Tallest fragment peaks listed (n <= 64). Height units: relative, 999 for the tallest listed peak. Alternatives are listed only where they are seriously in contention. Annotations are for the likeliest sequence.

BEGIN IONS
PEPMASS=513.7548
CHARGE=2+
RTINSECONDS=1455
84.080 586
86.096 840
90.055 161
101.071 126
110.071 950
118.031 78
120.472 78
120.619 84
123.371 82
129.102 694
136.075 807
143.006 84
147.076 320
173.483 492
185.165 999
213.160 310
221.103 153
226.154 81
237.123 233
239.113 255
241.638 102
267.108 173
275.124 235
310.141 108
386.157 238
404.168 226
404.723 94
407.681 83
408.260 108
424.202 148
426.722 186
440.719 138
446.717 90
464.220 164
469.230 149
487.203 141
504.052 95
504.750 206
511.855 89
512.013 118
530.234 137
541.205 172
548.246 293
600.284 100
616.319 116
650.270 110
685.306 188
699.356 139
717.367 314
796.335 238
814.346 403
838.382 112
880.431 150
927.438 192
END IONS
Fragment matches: 90.055: y1, 147.076: y2, 310.141: y3, 548.246: y5, 685.306: y6, 814.346: y7, 407.681: y7++, 927.438: y8, 464.220: y8++, 213.160: b2, 616.319: b5, 717.367: b6, 880.431: b7, 440.719: b7++, 469.230: b8++, 530.234: y5-H2O, 796.335: y7-H2O, 699.356: b6-H2O, 185.165: a2, 504.750: parent-H2O++, 221.103: HT-H2O internal, 239.113: HT internal, 267.108: EH internal, 275.124: HH internal, 386.157: EHH-H2O internal, 404.168: EHH internal, 86.096: imm(L/I), 110.071: imm(H), 136.075: imm(Y)
Call: VLEHHTYGA
Chance of being right: 0.99
Modifications: none | Calculated monoisotopic mass: 1025.4930 Da | Protein match: GPI-anchor transamidase component GPAA1 (GPAA1, O43292) | Location: 589-597 | Organism: Homo sapiens | Order taken from the database: none

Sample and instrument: Sample species: Homo sapiens. Sample details: run type: fraction series; strain: SK-N-MC expressing HLA-A*02:01; material: cells; health: Ewing sarcoma; treatment: interferon gamma; dose: 100 IU/mL; time: 24 h; extract: HLA class I peptides (bb7.2 immunoprecipitation); fraction: 9. The analysis was done without digesting the sample with a protease. Spectra from Orbitrap Fusion, fragmentation method HCD.